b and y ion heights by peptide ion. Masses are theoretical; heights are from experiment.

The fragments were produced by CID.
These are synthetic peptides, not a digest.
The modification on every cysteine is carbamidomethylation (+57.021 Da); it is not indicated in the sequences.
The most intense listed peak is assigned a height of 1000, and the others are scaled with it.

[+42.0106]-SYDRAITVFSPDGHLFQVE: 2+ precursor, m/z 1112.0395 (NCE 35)
375.187:20 (y3)
521.254:20 (y9²⁺)
522.256:20 (y4)
548.277:10 (b9²⁺)
564.241:50 (b4)
564.770:20 (y10²⁺)
591.793:30 (b10²⁺)
635.278:70 (b5)
640.320:10 (b11²⁺)
726.344:10 (b13²⁺)
748.362:240 (b6)
772.399:70 (y6)
794.873:420 (b14²⁺)
829.420:180 (y7)
830.422:90 (y15²⁺)
849.410:140 (b7)
851.415:390 (b15²⁺)
908.473:150 (y16²⁺)
924.949:380 (b16²⁺)
944.447:30 (y8)
948.479:460 (b8)
965.987:90 (y17²⁺)
988.979:1000 (b17²⁺)
1038.513:800 (b18²⁺)
1041.500:330 (y9)
1047.518:50 (y18²⁺)
1095.547:490 (b9)
1128.532:240 (y10)
1182.579:460 (b10)
1275.600:270 (y11)
1374.669:90 (y12)
1394.659:340 (b12)
1451.680:70 (b13)
1475.717:150 (y13)
1588.801:110 (y14)
1659.838:10 (y15)
1701.823:80 (b15)
1848.891:30 (b16)

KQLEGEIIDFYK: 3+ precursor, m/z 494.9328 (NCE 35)
310.176:20 (y2)
343.181:340 (y5²⁺)
370.245:20 (b3)
399.721:660 (b7²⁺)
456.263:420 (b8²⁺)
457.245:50 (y3)
464.245:10 (y7²⁺)
499.287:10 (b4)
513.777:40 (b9²⁺)
556.309:10 (b5)
557.277:10 (y9²⁺)
572.271:510 (y4)
587.311:20 (b10²⁺)
668.843:50 (b11²⁺)
685.352:1000 (b6)
798.436:370 (b7)

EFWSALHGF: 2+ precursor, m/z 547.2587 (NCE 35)
223.108:70 (y2)
277.118:70 (b2)
360.167:650 (y3)
409.203:460 (y7²⁺)
463.198:70 (b3)
464.719:40 (b8²⁺)
473.251:760 (y4)
482.737:60 (y8²⁺)
621.267:40 (b5)
631.320:1000 (y6)
734.351:60 (b6)
817.399:360 (y7)
871.410:40 (b7)
928.431:30 (b8)

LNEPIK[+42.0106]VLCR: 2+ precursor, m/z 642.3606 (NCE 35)
228.134:130 (b2)
335.150:210 (y2)
357.177:260 (b3)
359.207:20 (y5²⁺)
415.749:30 (y6²⁺)
448.234:290 (y3)
454.230:40 (b4)
464.276:340 (y7²⁺)
528.797:150 (y8²⁺)
547.302:270 (y4)
567.314:90 (b5)
585.819:110 (y9²⁺)
717.408:180 (y5)
737.419:110 (b6)
830.492:50 (y6)
836.488:140 (b7)
927.544:1000 (y7)
949.572:90 (b8)
1056.587:230 (y8)
1109.602:60 (b9)

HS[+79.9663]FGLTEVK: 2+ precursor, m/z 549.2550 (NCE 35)
246.181:1000 (y2)
255.081:20 (b4²⁺)
295.181:30 (y5²⁺)
305.065:290 (b2)
323.692:20 (y6²⁺)
362.147:40 (b6²⁺)
375.224:130 (y3)
397.226:10 (y7²⁺)
426.668:30 (b7²⁺)
452.133:50 (b3)
476.271:440 (y4)
480.726:100 (y8²⁺)
509.154:480 (b4)
589.356:100 (y5)
622.238:220 (b5)
646.377:340 (y6)
723.286:50 (b6)
793.445:770 (y7)
852.329:820 (b7)
951.397:370 (b8)
960.444:440 (y8)

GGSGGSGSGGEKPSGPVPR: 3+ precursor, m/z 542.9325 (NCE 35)
202.082:61 (b3)
259.104:30 (b4)
355.203:515 (y7²⁺)
403.157:61 (b6)
419.251:121 (y8²⁺)
459.699:61 (b12²⁺)
460.179:30 (b7)
468.293:91 (y4)
483.772:30 (y9²⁺)
508.226:61 (b13²⁺)
512.283:151 (y10²⁺)
525.314:1000 (y5)
540.793:61 (y11²⁺)
584.309:303 (y12²⁺)
612.346:545 (y6)
656.336:727 (y14²⁺)
684.847:849 (y15²⁺)
709.399:333 (y7)
713.358:939 (y16²⁺)
756.874:151 (y17²⁺)
790.296:30 (b11)
918.391:121 (b12)

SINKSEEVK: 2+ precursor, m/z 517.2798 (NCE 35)
147.113:30 (y1)
201.123:160 (b2)
246.181:730 (y2)
315.166:70 (b3)
360.200:30 (y6²⁺)
375.224:90 (y3)
417.222:760 (y7²⁺)
443.261:50 (b4)
444.227:20 (b8²⁺)
473.764:140 (y8²⁺)
504.266:90 (y4)
530.293:40 (b5)
591.298:790 (y5)
659.336:100 (b6)
719.393:340 (y6)
788.378:940 (b7)
833.436:1000 (y7)
887.447:260 (b8)

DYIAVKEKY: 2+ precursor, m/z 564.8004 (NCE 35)
182.081:50 (y1)
279.098:530 (b2)
284.160:50 (y4²⁺)
310.176:70 (y2)
345.695:20 (b6²⁺)
369.213:40 (y6²⁺)
392.182:310 (b3)
425.755:520 (y7²⁺)
439.219:80 (y3)
463.219:250 (b4)
474.263:60 (b8²⁺)
507.287:350 (y8²⁺)
666.382:400 (y5)
690.382:50 (b6)
737.419:1000 (y6)
819.425:130 (b7)
850.503:340 (y7)
947.520:190 (b8)

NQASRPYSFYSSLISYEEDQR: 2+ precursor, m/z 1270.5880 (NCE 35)
401.178:67 (b4)
418.204:133 (y3)
547.247:367 (y4)
557.279:333 (b5)
607.783:22 (b10²⁺)
651.299:22 (b11²⁺)
654.332:22 (b6)
663.812:11 (y11²⁺)
676.290:133 (y5)
694.815:33 (b12²⁺)
745.344:22 (y12²⁺)
751.357:11 (b13²⁺)
807.899:11 (b14²⁺)
817.395:89 (b7)
818.878:22 (y13²⁺)
839.353:211 (y6)
851.415:22 (b15²⁺)
904.427:100 (b8)
926.385:667 (y7)
943.926:22 (y15²⁺)
1039.469:355 (y8)
1051.496:189 (b9)
1061.990:33 (b18²⁺)
1114.019:200 (y18²⁺)
1119.503:44 (b19²⁺)
1149.537:311 (y19²⁺)
1152.553:267 (y9)
1183.532:44 (b20²⁺)
1213.567:167 (y20²⁺)
1214.559:278 (b10)
1239.585:400 (y10)
1301.591:144 (b11)
1326.617:411 (y11)
1388.623:189 (b12)
1489.681:378 (y12)
1501.707:355 (b13)
1614.791:822 (b14)
1636.749:267 (y13)
1701.823:167 (b15)
1723.781:222 (y14)
1864.886:233 (b16)
1886.844:56 (y15)
1983.897:1000 (y16)
1993.929:522 (b17)

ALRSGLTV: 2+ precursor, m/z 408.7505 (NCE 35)
118.086:40 (y1)
219.134:660 (y2)
299.687:20 (b6²⁺)
332.218:20 (y3)
341.230:70 (b3)
350.211:600 (b7²⁺)
389.239:30 (y4)
428.262:50 (b4)
485.283:30 (b5)
598.367:1000 (b6)
699.415:560 (b7)

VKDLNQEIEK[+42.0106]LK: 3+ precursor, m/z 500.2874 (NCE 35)
147.113:20 (y1)
228.171:90 (b2)
228.644:10 (b4²⁺)
260.197:60 (y2)
280.176:20 (y4²⁺)
285.666:10 (b5²⁺)
336.718:160 (y5²⁺)
343.198:20 (b3)
349.695:130 (b6²⁺)
401.239:50 (y6²⁺)
414.217:500 (b7²⁺)
430.302:160 (y3)
456.282:480 (b4)
465.269:160 (y7²⁺)
470.759:360 (b8²⁺)
522.290:140 (y8²⁺)
535.280:60 (b9²⁺)
559.345:1000 (y4)
570.325:90 (b5)
578.832:10 (y9²⁺)
620.333:80 (b10²⁺)
636.346:240 (y10²⁺)
672.429:800 (y5)
676.875:90 (b11²⁺)
698.383:60 (b6)
700.393:130 (y11²⁺)
801.472:210 (y6)
827.426:240 (b7)
940.510:30 (b8)

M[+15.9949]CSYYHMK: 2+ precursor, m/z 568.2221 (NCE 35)
278.153:190 (y2)
289.641:20 (y4²⁺)
308.073:290 (b2)
395.105:90 (b3)
414.689:20 (y6²⁺)
415.212:210 (y3)
429.649:70 (b6²⁺)
494.704:40 (y7²⁺)
495.169:50 (b7²⁺)
558.169:40 (b4)
578.276:240 (y4)
721.232:70 (b5)
741.339:380 (y5)
828.371:1000 (y6)
858.291:300 (b6)
988.402:130 (y7)
989.331:260 (b7)

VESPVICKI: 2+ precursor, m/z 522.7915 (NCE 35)
229.118:470 (b2)
260.197:110 (y2)
267.159:10 (y4²⁺)
316.150:240 (b3)
316.694:30 (y5²⁺)
365.220:50 (y6²⁺)
408.736:390 (y7²⁺)
413.203:10 (b4)
420.228:210 (y3)
457.244:160 (b8²⁺)
473.257:40 (y8²⁺)
512.271:60 (b5)
533.312:130 (y4)
625.356:150 (b6)
632.380:30 (y5)
729.433:470 (y6)
785.386:130 (b7)
816.465:1000 (y7)
913.481:50 (b8)
945.507:30 (y8)